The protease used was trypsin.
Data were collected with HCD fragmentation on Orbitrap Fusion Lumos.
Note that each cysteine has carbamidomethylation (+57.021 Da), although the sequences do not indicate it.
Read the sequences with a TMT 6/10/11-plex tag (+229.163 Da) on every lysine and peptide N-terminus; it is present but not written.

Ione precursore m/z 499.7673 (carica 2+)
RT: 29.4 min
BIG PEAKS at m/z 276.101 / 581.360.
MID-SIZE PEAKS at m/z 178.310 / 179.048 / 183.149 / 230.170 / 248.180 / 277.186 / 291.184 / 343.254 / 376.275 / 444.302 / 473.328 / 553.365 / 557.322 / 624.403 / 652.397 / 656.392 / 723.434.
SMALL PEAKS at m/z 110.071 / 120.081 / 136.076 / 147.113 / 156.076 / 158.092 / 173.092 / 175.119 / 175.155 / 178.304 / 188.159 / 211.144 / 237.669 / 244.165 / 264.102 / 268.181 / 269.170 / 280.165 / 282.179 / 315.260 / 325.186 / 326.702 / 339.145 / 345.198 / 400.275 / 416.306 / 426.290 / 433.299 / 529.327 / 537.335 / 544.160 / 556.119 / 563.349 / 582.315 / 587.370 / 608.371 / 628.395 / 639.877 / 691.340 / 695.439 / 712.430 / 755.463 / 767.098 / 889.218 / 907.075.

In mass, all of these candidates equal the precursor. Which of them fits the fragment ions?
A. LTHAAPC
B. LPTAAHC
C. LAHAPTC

A

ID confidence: confident
Labelled peaks: y1 179.048 | y2 276.101 | b1 343.254 | b2 444.302 | b3 581.360 | b4 652.397 | b4^2 326.702 | b5 723.434 | b2-H2O 426.290 | b3-H2O 563.349 | a1 315.260 | a2 416.306 | a3 553.365 | a4 624.403 | a5 695.439 | H immonium 110.071 | tag ion 230.170